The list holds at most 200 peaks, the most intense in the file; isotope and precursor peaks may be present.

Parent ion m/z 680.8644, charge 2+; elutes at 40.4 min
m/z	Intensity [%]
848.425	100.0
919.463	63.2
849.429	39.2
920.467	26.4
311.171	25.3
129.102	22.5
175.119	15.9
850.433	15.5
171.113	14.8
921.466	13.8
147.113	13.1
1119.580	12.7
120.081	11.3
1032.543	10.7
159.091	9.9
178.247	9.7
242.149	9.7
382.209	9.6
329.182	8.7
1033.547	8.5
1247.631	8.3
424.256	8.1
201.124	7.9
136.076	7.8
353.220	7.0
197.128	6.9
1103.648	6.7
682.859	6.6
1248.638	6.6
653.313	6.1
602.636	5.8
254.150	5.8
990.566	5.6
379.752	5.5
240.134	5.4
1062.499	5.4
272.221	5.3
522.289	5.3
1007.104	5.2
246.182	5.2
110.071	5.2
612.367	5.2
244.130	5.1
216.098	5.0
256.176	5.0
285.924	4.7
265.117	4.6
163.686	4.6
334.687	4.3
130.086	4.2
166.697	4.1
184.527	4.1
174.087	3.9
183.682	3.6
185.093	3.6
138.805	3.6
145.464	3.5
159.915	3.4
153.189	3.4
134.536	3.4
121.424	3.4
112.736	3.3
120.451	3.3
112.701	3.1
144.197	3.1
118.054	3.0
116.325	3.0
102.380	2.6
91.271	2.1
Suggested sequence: IGASIAPYLNADR
Posterior probability: 99%
PTMs: none
Calculated mass: 1359.7147 Da
Bond coverage: 7 of 12
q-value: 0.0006
Observed mass: 1359.714 Da
Fragment matches:
136.08 Imm-Y
171.11 b2
175.12 y1
201.12 internal SI
216.10 internal GAS
242.15 b3
311.17 b4-H2O
329.18 b4
424.26 b5-H2O
848.43 y7
849.43 y7 iso1
850.43 y7 iso2
919.46 y8
920.47 y8 iso1
921.47 y8 iso2
1032.54 y9
1033.55 y9 iso1
1119.58 y10
1247.63 y12
1248.64 y12 iso1
Likely co-fragmented peptide: KEIQINIFEVK, 2+, precursor 680.89. Ions: y1 147.11, y2 246.18, y4 522.29, b5 612.37, y8 990.57, y9 1103.65

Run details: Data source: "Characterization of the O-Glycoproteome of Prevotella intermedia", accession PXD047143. The origin of the sample is Prevotella intermedia ATCC 25611 = DSM 20706. Digestion of the proteins employed trypsin. The mass spectrometer was Orbitrap Fusion Lumos.